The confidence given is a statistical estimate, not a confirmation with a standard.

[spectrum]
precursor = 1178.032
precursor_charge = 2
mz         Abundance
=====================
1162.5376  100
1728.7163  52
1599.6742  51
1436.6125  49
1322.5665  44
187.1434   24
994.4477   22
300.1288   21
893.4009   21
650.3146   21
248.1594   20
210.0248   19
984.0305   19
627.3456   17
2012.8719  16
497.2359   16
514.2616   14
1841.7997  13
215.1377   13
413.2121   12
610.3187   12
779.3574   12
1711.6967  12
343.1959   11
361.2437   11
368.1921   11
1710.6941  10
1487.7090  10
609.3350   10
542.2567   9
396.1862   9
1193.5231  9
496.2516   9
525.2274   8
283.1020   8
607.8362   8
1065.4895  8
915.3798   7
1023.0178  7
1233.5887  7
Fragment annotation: y2 +TK 248.1594, y3 +I 361.2437, y5 +C[Carbamidomethyl]E 650.3146, y6 +E 779.3574, y7 +N 893.4009, y8 +T 994.4477, y9 +A 1065.4895, y10 +P 1162.5376, y11 +C[Carbamidomethyl] 1322.5665, y12 +N 1436.6125, y13 +Y 1599.6742, y14 +E 1728.7163, y15 +I 1841.7997, y17 +GN 2012.8719, b2 +TI 215.1377, b3 +Q 343.1959, b5 +GN 514.2616, b6 +I 627.3456, b10 1193.5231, y14-H2O 1710.6941, y14-NH3 1711.6967, b5-H2O 496.2516, b5-NH3 497.2359, b6-H2O 609.3350, b6-NH3 610.3187, a2 187.1434, int QGN 300.1288, int IQGN 413.2121
Proposed sequence: TIQGNIEYNC[Carbamidomethyl]PATNEC[Carbamidomethyl]EITK, firm
Chemical formula: C97H155N27O37S2
Intensity explained: 84%
Cleavages seen: 15 of 19
Protein: Steroid hormone receptor ERR2 (Esrrb, Q61539)
Residues: 130-149
Species: Mus musculus
Measured neutral mass: 2354.049 Da
Order not fixed by the main ion series: T1-I2, G4-N5, C16-E17, T19-K20

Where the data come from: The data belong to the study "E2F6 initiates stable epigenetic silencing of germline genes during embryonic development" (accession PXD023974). The sample originates from Mus musculus. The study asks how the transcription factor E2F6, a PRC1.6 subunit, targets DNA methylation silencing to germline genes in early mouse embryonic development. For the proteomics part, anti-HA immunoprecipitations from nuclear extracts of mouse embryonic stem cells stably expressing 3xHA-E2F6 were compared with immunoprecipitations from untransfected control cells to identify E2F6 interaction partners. Anti-HA microbead immunoprecipitation from 1 mg nuclear extract, SDS elution, methanol/ammonium acetate precipitation, trypsin digestion; nanoLC-MS/MS on EASY-nLC 1000 with Q Exactive Plus, 160 min gradient; Mascot/Proline identification, spectral count quantification. Sample conditions: strain: E14TG2a embryonic stem cells; material: nuclear extract; genotype: control (no tagged E2F6); treatment: anti-HA immunoprecipitation. Instrument for these spectra: Q Exactive Plus.